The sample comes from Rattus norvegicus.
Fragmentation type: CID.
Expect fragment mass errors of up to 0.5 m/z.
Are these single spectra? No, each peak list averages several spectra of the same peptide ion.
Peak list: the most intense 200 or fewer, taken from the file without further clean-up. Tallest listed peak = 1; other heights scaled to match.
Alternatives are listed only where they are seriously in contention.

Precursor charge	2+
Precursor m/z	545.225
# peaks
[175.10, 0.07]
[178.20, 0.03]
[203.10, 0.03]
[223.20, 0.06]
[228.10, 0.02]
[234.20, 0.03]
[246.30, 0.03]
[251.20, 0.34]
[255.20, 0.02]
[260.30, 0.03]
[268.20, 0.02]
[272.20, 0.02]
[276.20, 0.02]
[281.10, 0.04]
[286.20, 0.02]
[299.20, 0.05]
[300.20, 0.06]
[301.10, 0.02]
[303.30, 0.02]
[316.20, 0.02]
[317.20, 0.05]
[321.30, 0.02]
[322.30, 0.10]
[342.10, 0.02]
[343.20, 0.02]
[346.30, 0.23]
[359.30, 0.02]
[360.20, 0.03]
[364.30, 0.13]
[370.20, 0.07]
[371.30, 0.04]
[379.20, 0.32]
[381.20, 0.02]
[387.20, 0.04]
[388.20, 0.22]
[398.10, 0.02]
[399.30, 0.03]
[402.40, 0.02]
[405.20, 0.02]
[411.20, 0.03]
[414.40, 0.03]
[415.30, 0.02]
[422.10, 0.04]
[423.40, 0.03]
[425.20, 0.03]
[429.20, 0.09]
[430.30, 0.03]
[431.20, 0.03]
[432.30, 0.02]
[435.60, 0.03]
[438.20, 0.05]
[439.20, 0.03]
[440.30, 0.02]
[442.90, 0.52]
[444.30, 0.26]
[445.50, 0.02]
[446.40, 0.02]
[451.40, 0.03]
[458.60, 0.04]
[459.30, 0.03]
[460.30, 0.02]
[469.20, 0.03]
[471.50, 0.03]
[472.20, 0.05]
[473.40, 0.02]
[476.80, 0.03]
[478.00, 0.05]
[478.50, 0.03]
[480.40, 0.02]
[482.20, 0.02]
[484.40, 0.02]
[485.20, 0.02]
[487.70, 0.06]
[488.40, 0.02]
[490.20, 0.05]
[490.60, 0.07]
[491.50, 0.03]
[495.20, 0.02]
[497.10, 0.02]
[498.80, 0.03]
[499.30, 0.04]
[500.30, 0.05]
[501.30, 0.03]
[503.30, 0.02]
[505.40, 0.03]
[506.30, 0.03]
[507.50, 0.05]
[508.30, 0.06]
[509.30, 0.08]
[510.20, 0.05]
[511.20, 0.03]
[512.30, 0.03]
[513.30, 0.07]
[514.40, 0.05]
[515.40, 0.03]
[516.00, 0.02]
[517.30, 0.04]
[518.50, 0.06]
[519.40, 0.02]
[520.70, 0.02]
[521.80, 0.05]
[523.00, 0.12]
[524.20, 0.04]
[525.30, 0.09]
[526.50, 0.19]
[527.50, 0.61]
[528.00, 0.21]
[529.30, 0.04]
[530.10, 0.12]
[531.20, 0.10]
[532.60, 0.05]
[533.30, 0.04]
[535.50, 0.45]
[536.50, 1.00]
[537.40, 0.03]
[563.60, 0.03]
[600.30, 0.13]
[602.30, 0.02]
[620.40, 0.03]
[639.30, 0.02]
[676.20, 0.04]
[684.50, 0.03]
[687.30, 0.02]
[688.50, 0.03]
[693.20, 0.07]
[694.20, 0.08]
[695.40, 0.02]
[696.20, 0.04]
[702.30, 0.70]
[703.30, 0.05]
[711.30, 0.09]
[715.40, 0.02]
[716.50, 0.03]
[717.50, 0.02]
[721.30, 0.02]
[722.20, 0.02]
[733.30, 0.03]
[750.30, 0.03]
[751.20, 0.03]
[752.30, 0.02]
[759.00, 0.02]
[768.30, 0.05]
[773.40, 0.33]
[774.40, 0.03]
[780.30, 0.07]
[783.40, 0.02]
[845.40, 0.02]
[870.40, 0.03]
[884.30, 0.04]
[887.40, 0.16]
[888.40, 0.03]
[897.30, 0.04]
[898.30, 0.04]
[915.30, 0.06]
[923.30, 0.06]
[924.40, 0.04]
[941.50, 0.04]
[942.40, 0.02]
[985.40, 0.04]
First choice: DSNAC(+57.02)YGFR (99%)
Modifications: carbamidomethylation on C5 | Monoisotopic mass: 1088.4345 Da | Matched intensity: 34% | Bond coverage: 6 of 8 | From protein: Alpha-2-macroglobulin (A2m, P06238) | Protein's organism: Rattus norvegicus | Residues whose order the peaks leave open: D1-S2, C5-Y6
Interpreted peaks: 203.10: b2, 300.20: b3-NH3, 317.20: b3, 322.30: y2, 370.20: b4-H2O, 379.20: y3, 388.20: b4, 444.30: y7++, 525.30: y4-NH3, 536.50: precursor-H2O++, 702.30: y5, 703.30: y5 isotope, 711.30: b6, 750.30: b7-H2O, 768.30: b7, 773.40: y6, 774.40: y6 isotope, 887.40: y7, 888.40: y7 isotope, 915.30: b8